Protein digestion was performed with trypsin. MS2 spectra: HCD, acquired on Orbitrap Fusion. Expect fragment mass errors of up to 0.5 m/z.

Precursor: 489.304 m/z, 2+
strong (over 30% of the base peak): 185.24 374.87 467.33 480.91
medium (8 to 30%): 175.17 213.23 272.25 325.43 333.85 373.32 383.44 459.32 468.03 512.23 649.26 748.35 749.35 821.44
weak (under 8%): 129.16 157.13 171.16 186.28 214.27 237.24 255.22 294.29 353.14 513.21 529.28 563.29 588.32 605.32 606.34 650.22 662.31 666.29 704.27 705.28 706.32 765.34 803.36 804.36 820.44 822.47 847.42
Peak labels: a2 at 185.24, y6-NH3 at 748.35, b2 at 213.23, y5-NH3 at 649.26, y6 2+ at 383.44, y1 at 175.17, y4-NH3 at 512.23, y5 2+ at 333.85, y3 at 373.32, y2 at 272.25, y6-NH3 isotope at 749.35, b5 at 605.32, y5-NH3 isotope at 650.22, y5 at 666.29, b6 at 706.32, y6 at 765.34, y1-H2O at 157.13, y4 at 529.28, y7-NH3 at 847.42, y2-NH3 at 255.22, b7 at 803.36, y4-NH3 isotope at 513.21, b3-H2O at 294.29, b5-NH3 at 588.32
Best candidate: LVVHRTPR
P(correct): 99%
Share of listed intensity explained: 45% | Residues whose order the peaks leave open: L1-V2